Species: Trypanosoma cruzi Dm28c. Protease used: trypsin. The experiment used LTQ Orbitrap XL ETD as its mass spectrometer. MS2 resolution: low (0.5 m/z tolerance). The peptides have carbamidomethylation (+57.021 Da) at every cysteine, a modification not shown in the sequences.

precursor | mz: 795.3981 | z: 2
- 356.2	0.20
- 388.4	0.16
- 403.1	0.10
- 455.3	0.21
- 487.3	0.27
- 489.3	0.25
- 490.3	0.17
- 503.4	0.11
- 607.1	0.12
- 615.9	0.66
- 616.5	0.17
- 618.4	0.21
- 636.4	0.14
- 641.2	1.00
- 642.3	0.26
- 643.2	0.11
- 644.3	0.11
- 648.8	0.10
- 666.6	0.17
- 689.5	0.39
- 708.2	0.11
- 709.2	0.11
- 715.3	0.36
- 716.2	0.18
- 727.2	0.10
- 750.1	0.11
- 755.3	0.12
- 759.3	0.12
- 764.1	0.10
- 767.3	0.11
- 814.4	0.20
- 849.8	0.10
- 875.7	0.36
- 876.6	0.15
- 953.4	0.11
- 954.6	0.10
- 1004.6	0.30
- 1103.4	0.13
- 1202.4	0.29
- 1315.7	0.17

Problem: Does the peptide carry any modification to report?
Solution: Yes, cyclisation to pyroglutamate on the N-terminus.

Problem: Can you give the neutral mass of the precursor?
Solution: A neutral mass of 1588.782 Da follows from (m/z − 1.00728) × 2.

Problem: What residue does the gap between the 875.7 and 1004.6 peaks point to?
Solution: Between the peaks lies a gap of 128.9, matching glutamate (E), for which the residue mass is 129.0.

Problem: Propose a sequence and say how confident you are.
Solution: (pyro)-QFTPEEVSAMVLQK (99%)

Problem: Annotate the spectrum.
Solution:
388.4,y3
487.3,y4
618.4,y5
689.5,y6
875.7,y8
1004.6,y9
615.9,y11^2
666.6,y12^2
715.3,b6
814.4,b7
1315.7,b12
716.2,b6+i
876.6,y8+i

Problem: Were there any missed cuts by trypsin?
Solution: No site was missed.

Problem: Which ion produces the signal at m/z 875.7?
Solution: At m/z 875.7: y8, corresponding to the last 8 residues (VSAMVLQK), charge 1+.

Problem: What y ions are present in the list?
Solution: y3, y4, y5, y6, y8, y9, y11 and y12.

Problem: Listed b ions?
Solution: b6, b7 and b12.